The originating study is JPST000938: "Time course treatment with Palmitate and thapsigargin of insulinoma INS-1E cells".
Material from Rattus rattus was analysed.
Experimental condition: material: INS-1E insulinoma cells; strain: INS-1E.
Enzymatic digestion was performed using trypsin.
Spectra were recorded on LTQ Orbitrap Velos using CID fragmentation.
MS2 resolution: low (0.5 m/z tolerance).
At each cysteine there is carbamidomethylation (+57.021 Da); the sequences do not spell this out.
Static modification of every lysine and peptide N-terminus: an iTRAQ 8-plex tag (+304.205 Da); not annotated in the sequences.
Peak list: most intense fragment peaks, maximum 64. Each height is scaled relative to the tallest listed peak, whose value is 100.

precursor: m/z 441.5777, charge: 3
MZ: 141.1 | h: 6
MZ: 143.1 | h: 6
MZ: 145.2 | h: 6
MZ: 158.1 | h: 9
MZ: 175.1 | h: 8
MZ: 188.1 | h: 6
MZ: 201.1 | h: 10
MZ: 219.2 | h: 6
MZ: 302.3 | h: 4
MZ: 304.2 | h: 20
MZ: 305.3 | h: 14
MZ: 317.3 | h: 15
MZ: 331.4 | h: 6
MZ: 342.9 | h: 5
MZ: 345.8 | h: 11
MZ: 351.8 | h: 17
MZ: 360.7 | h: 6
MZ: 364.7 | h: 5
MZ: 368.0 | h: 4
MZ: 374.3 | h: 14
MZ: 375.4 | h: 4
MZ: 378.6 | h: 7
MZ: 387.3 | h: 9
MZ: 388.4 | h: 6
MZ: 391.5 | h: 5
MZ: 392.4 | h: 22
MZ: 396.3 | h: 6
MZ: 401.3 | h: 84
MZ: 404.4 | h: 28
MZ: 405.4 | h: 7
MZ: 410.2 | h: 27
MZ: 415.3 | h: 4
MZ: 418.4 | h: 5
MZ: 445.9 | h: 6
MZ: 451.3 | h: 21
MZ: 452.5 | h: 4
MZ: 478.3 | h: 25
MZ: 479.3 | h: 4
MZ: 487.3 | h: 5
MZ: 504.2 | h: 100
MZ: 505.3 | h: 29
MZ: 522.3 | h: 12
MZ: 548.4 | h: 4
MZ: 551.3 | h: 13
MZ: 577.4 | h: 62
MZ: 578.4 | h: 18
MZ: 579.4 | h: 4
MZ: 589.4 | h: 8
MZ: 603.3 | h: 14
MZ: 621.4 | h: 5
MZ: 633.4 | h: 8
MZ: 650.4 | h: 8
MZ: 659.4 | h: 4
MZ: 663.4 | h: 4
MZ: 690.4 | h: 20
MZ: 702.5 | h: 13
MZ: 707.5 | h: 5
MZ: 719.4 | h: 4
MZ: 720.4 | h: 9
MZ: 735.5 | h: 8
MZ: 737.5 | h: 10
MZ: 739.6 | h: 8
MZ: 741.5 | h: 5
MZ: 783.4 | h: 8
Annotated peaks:
  158.1 y1-NH3+
  175.1 y1+
  302.3 y5++
  304.2 y2+
  345.8 y6++
  351.8 b4-H2O++
  392.4 b1+
  415.3 y3-H2O+
  445.9 b6++
  504.2 y4+
  603.3 y5+
  633.4 b3+
  690.4 y6+
  702.5 b4-H2O+
  720.4 b4+
Top candidate: SLQSVAEER
Chance of being right: 99%
Other candidates: none
Modified residues: only the fixed ones; Error: -2.4 ppm; Backbone bonds with an ion: 7 of 8